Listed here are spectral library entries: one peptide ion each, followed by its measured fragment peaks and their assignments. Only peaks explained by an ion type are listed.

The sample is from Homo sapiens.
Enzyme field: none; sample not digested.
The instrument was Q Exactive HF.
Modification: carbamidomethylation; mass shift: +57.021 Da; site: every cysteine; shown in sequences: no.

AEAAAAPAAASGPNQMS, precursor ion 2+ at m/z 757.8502
201.088 18 b2
237.090 12 y2
240.135 10 int(AAP)
272.124 33 b3
285.156 15 int(AAAA)
311.171 12 int(AAAP)
325.151 12 b4-H2O
340.161 9 int(PNQ)
343.161 34 b4
386.205 10 a5
396.187 20 b5-H2O
414.199 52 b5
457.241 12 a6
467.225 9 b6-H2O
485.237 43 b6
576.246 20 y5
633.266 22 y6
653.325 13 b8
720.299 21 y7
724.363 15 b9
791.336 13 y8
1012.448 10 y11-H2O
1013.439 15 y11-NH3
1030.462 100 y11
ID confidence: 99%

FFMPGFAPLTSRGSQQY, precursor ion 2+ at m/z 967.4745
136.076 17 imm. Y
267.150 14 a2
295.145 24 b2
302.150 13 int(PGF)
373.188 15 int(PGFA)
798.368 3 b7
825.385 4 y7
926.435 5 y8
958.469 3 prec-H2O 2+
1119.539 3 y10-NH3
1136.571 87 y10
1207.604 28 y11
1354.684 3 y12
1411.675 7 y13
1508.757 100 y14
1639.784 18 y15
ID confidence: 90%